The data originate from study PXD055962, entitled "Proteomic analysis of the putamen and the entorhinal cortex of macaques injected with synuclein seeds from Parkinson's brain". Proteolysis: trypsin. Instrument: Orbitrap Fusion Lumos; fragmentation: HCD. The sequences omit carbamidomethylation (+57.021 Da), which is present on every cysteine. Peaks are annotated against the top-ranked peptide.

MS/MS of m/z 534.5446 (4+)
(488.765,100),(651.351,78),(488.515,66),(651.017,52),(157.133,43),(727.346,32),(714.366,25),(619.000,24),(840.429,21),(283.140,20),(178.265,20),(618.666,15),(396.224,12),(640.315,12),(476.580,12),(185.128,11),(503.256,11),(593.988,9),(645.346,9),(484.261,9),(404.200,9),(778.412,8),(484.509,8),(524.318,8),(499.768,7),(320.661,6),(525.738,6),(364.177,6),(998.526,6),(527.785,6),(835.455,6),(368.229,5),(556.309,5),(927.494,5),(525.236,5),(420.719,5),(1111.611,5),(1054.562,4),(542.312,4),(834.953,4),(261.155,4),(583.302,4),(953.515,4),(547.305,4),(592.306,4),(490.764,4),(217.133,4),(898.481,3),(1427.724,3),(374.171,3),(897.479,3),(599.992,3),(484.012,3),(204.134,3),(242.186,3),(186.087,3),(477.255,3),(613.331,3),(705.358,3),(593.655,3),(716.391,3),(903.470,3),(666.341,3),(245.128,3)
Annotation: none made
Interpretation: no reliable match